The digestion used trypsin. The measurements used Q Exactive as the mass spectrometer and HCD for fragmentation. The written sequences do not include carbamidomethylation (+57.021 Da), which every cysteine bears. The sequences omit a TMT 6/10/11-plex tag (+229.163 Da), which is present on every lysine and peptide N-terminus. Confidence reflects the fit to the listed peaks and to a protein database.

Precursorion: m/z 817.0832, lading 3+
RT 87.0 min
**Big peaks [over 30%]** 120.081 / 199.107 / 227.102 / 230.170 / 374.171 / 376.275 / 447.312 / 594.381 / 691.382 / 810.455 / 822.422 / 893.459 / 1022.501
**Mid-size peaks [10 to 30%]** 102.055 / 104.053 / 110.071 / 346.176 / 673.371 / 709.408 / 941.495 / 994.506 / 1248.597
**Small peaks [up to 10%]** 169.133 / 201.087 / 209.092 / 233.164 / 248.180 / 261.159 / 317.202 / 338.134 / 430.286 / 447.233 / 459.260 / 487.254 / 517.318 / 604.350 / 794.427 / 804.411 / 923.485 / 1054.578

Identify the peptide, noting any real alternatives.
SLSSSMAEPEFLMTDFAK
Est. probability: 99%

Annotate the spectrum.
immonium E: 102.055
immonium M: 104.053
immonium F: 120.081
int. EP-CO: 199.107
int. AE: 201.087
int. EP-H2O: 209.092
int. EP: 227.102
intact tag: 230.170
int. FL-CO: 233.164
int. FL: 261.159
b1: 317.202
int. PEF: 374.171
y1: 376.275
b2: 430.286
y2: 447.312
int. PEFL: 487.254
b3: 517.318
y3: 594.381
b4: 604.350
b5-H2O: 673.371
b5: 691.382
y4: 709.408
a6: 794.427
b6-H2O: 804.411
y5: 810.455
b6: 822.422
b7: 893.459
y6-H2O: 923.485
y6: 941.495
a8: 994.506
b8: 1022.501
y7: 1054.578
b10: 1248.597

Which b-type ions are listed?
b1, b2, b3, b4, b5, b6, b7, b8 and b10.